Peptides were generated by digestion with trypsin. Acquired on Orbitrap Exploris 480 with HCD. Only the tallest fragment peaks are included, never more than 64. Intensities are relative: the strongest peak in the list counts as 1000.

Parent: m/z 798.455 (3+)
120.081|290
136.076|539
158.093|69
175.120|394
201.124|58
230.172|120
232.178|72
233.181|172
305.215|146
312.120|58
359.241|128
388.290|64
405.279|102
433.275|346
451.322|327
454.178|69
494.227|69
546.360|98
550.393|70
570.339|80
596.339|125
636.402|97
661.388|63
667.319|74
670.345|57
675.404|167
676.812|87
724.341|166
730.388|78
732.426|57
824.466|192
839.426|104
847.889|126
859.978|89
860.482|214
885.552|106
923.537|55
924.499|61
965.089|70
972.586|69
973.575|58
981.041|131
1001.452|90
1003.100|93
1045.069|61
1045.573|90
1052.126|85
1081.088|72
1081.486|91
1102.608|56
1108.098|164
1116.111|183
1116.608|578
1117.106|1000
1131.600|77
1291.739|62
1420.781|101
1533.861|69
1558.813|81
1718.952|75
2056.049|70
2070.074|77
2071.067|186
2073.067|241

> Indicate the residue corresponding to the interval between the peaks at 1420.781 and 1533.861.
Difference 113.080, in line with leucine or isoleucine (L/I) (residue mass 113.084).

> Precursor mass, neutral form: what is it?
By the relation M = (m/z − 1.00728) × 3, M is 2392.343 Da.

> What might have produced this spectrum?
[+304.2071]-QLEGQLEEK[+304.2071]NQELAR, 0.99

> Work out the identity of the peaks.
{"158.093": "y(1)-NH3+", "175.120": "y(1)+", "305.215": "cleaved tag", "359.241": "y(3)+", "405.279": "a(1)+", "433.275": "b(1)+", "546.360": "b(2)+", "675.404": "b(3)+", "730.388": "y(6)+", "732.426": "b(4)+", "859.978": "y(12)++", "860.482": "b(5)+", "924.499": "y(13)++", "973.575": "b(6)+", "981.041": "y(14)++", "1102.608": "b(7)+", "1291.739": "y(8)+", "1420.781": "y(9)+", "1533.861": "y(10)+", "1718.952": "y(12)+"}

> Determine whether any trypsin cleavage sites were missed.
Yes; the enzyme missed 1, after K9.

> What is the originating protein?
Liprin-alpha 4 (Ppfia4, B8QI36), residues 394 to 408.

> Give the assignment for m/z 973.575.
At m/z 973.575: b(6)+, corresponding to the first 6 residues (QLEGQL), charge 1+.